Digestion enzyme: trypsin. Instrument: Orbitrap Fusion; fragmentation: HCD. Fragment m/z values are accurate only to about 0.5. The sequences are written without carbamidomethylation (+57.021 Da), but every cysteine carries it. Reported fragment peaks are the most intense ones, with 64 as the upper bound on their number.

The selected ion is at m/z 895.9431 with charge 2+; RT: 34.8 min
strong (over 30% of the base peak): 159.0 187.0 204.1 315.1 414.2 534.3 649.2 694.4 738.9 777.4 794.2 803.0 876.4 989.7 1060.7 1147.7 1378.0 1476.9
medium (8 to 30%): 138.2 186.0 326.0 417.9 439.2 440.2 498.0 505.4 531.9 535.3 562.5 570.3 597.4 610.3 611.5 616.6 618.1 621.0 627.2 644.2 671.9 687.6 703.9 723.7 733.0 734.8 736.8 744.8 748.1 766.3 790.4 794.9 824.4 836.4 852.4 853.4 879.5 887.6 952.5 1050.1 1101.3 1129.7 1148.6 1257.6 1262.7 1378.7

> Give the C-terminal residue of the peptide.
Lysine, K.

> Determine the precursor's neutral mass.
Computed: 1789.872 Da. Method: (m/z − 1.00728) × 2.

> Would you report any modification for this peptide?
No modification to report.

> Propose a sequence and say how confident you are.
SVQVDDSAIVKDGSGEGK
P(correct): 0.99
Other contenders: none in contention

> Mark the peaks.
a2 at 159.0, b2 at 187.0, y2 at 204.1, b3 at 315.1, b4 at 414.2, y6 at 534.3, y6 isotope at 535.3, b6-NH3 at 627.2, b6 at 644.2, y7 at 649.2, y15++ at 738.9, y8 at 777.4, y16++ at 803.0, y17++ at 852.4, y9 at 876.4, y10 at 989.7, y11 at 1060.7, y12-H2O at 1129.7, y12 at 1147.7, y12 isotope at 1148.6, b12 at 1257.6, y13 at 1262.7, y14 at 1378.0, y15 at 1476.9

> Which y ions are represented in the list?
y2, y6, y7, y8, y9, y10, y11, y12, y13, y14, y15, y16 and y17.